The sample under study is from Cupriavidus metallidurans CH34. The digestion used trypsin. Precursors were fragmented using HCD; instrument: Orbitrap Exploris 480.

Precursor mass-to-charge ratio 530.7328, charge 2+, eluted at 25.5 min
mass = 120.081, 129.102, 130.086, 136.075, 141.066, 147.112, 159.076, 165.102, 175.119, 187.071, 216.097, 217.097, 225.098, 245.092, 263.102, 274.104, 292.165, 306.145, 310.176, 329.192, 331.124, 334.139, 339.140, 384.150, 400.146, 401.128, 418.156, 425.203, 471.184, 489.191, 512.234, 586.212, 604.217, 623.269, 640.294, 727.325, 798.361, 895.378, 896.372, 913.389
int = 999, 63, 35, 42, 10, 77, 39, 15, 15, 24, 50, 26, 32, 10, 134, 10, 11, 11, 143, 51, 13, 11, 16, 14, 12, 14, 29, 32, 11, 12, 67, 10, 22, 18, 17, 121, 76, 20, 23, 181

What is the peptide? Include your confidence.
FN[Deamidated]ASQSDYK
Est. probability: 99%

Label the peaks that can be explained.
120.08	immonium F
913.39	y8+
310.18	y2+
263.10	b2+
727.33	y6+
147.11	y1+
798.36	y7+
512.23	y4+
129.10	y1-H2O+
216.10	internal SQ
136.08	immonium Y
159.08	internal AS
130.09	y1-NH3+
425.20	y3+
418.16	internal SQSD
187.07	internal N[Deamidated]A
895.38	y8-H2O+
623.27	y5-NH3+
640.29	y5+
331.12	internal QSD
292.17	y2-H2O+
334.14	b3+
306.15	a3+
141.07	internal AS-H2O
274.10	internal N[Deamidated]AS
245.09	b2-H2O+

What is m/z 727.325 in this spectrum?
The peak at m/z 727.325 comes from y6+, that is, the last 6 residues (SQSDYK), charge 1+.